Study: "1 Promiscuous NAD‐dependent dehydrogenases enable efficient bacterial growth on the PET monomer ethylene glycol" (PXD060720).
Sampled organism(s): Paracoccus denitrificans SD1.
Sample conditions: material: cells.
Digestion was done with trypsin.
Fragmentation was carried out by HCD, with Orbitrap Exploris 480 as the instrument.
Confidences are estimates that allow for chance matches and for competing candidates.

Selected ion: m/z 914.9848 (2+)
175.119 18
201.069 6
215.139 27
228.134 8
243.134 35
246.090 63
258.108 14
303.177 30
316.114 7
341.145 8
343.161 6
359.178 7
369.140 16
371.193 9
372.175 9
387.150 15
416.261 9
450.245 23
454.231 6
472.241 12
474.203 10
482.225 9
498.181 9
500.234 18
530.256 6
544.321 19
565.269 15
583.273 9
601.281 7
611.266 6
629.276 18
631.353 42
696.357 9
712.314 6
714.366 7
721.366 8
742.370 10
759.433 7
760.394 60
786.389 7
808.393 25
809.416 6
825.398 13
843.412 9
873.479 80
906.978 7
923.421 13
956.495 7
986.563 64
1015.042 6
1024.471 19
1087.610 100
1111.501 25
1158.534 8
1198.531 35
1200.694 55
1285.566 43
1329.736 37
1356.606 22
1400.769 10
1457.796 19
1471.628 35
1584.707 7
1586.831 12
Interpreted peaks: 175.119 [y1+]; 215.139 [a2+]; 243.134 [b2+]; 258.108 [internal-EGA]; 303.177 [y3+]; 316.114 [internal-EEG]; 371.193 [internal-GAEL]; 372.175 [b3+]; 387.150 [internal-EEGA]; 416.261 [y4+]; 472.241 [a5+]; 482.225 [b5-H2O+]; 500.234 [b5+]; 544.321 [y6+]; 601.281 [a6+]; 611.266 [b6-H2O+]; 629.276 [b6+]; 631.353 [y7+]; 760.394 [y8+]; 825.398 [b8-H2O+]; 843.412 [b8+]; 873.479 [y9+]; 956.495 [b9+]; 986.563 [y10+]; 1087.610 [y11+]; 1200.694 [y12+]; 1329.736 [y13+]; 1400.769 [y14+]; 1457.796 [y15+]; 1586.831 [y16+]
Candidate: LEEGAELTLLESGAIGAR [0.99]
Mods: none | Monoisotopic mass: 1827.9578 Da | Error: -1.5 ppm | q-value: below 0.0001 | Organism: Paracoccus denitrificans | Order taken from the database: L1-E2, G13-A14, G16-A17
Probably mixed in: MNIDASSSTDSGVDFGAR [z=2] - 246.090 [b2+]; 359.178 [b3+]; 450.245 [y4+]; 474.203 [b4+]; 565.269 [y5+]; 721.366 [y7+]; 808.393 [y8+]; 923.421 [y9+]; 1024.471 [y10+]; 1111.501 [y11+]; 1198.531 [y12+]; 1285.566 [y13+]; 1356.606 [y14+]; 1471.628 [y15+]; 1584.707 [y16+]